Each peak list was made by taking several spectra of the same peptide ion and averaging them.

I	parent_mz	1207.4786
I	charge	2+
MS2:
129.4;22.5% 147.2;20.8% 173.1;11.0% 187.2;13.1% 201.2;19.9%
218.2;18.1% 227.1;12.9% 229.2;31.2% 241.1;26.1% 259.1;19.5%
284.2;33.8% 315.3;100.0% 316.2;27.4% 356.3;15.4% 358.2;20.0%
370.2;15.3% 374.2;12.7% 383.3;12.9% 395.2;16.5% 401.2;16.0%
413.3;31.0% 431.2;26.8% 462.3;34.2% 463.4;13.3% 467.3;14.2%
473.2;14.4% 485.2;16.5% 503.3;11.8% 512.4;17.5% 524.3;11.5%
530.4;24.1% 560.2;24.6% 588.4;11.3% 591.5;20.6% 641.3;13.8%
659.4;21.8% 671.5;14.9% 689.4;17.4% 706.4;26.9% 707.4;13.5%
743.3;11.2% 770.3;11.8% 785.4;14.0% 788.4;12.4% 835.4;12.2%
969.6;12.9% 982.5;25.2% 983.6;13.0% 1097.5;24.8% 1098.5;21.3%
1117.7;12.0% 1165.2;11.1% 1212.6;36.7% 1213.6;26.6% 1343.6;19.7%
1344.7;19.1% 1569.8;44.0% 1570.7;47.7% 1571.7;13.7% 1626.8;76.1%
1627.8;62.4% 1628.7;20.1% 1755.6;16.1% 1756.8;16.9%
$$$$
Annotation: 147.2 [y1 +K] | 218.2 [y2 +A] | 315.3 [y3 +P] | 462.3 [y4 +F] | 591.5 [y5 +E] | 706.4 [y6 +D] | 835.4 [y7 +E] | 982.5 [y8 +F] | 1097.5 [y9 +D] | 1212.6 [y10 +D] | 1343.6 [y11 +M] | 1569.8 [y13 +PE] | 785.4 [y13++] | 1626.8 [y14 +G] | 229.2 [b2 +VE] | 401.2 [b4 +GD] | 530.4 [b5 +E] | 659.4 [b6 +E] | 788.4 [b7 +E] | 689.4 [y6-NH3] | 383.3 [b4-H2O] | 512.4 [b5-H2O] | 641.3 [b6-H2O] | 770.3 [b7-H2O] | 201.2 [a2 or y2-NH3] | 463.4 [y4 iso1] | 707.4 [y6 iso1] | 983.6 [y8 iso1] | 1098.5 [y9 iso1] | 1213.6 [y10 iso1] | 1344.7 [y11 iso1] | 1570.7 [y13 iso1] | 1627.8 [y14 iso1]
Top candidate: VEGDEEEGPEMDDFEDEFPAK
Confidence: secure
PTMs: none
Theoretical neutral mass: 2412.9427 Da

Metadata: Sample origin: Zea mays. Fragmented by HCD. Expect fragment mass errors of up to 0.5 m/z.